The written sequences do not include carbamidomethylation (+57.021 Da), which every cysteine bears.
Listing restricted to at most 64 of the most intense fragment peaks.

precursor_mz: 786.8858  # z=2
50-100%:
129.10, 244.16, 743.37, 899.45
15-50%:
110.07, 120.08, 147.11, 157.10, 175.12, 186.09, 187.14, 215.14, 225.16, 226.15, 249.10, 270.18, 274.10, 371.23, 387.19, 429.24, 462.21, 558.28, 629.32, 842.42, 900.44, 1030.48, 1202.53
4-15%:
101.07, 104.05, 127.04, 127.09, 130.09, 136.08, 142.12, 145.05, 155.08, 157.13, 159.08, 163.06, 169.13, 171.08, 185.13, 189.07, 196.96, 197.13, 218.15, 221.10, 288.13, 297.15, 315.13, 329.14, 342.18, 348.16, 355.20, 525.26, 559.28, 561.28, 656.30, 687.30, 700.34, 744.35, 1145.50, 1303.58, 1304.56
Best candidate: GVLTGDMGVNAEGQPK
P(correct): 99%
Elemental formula: C65H109N19O24S | Monoisotopic mass: 1571.7614 Da | Bonds covered: 12 of 15 | Neutral mass: 1571.757 Da | Stretches of unproven order: G1-V2, G5-D6, G13-Q14
Explained peaks: 147.11 y1+ | 244.16 y2+ | 429.24 y4+ | 558.28 y5+ | 629.32 y6+ | 743.37 y7+ | 842.42 y8+ | 899.45 y9+ | 1030.48 y10+ | 1202.53 y12+ | 1303.58 y13+ | 157.10 b2+ | 270.18 b3+ | 371.23 b4+ | 130.09 y1-NH3+ | 226.15 y2-H2O+ | 355.20 y3-NH3+ | 525.26 b6-H2O+ | 656.30 b7-H2O+ | 129.10 a2+ | 159.08 internal-TG | 186.09 internal-NA | 187.14 internal-LT-CO | 189.07 internal-MG | 197.13 internal-LT-H2O | 215.14 internal-LT | 274.10 internal-TGD | 288.13 internal-MGV | 315.13 internal-NAE | 342.18 internal-GVNA | 387.19 internal-LTGD | 101.07 imm(Q) | 104.05 imm(M)

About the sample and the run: The proteins had been digested by trypsin. The spectra come from Q Exactive, and fragmentation was by HCD.